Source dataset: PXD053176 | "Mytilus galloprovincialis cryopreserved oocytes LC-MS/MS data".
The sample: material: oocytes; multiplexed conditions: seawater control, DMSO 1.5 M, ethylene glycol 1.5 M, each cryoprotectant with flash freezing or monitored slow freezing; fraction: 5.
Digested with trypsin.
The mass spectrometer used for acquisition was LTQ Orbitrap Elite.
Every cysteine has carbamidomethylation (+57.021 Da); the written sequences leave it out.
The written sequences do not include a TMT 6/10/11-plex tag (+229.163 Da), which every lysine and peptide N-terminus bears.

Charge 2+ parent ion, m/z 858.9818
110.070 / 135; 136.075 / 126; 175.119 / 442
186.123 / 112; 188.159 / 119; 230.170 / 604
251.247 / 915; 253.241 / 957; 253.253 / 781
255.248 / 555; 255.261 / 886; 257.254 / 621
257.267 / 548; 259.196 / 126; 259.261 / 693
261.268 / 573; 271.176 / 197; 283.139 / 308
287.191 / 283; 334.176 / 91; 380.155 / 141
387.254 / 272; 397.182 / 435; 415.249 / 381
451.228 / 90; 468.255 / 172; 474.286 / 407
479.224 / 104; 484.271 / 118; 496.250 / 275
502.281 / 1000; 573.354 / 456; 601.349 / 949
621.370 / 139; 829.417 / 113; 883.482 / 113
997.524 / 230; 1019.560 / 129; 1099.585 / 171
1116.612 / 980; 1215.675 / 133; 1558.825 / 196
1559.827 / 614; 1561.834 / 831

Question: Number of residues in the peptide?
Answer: Residues: 14.

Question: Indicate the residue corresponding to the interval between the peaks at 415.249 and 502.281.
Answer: The separation is 87.032, consistent with serine (S) at residue mass 87.032.

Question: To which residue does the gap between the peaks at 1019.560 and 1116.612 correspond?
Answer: Gap: 97.052 | Match: proline (P) | Residue mass: 97.053

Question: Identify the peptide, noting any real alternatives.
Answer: GQSVPGQNVYGILR
ID confidence: almost certain, 99%

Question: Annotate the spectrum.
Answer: 175.119 [y1], 621.370 [y5], 1019.560 [y9], 1116.612 [y10], 1215.675 [y11], 287.191 [b1], 415.249 [b2], 502.281 [b3], 601.349 [b4], 883.482 [b7], 997.524 [b8], 271.176 [y2-NH3], 1099.585 [y10-NH3], 484.271 [b3-H2O], 259.196 [a1], 387.254 [a2], 474.286 [a3], 573.354 [a4], 283.139 [int PGQ], 334.176 [int YGI], 397.182 [int PGQN], 496.250 [int PGQNV], 136.075 [imm Y], 230.170 [intact tag]

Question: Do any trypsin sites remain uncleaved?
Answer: Zero missed sites.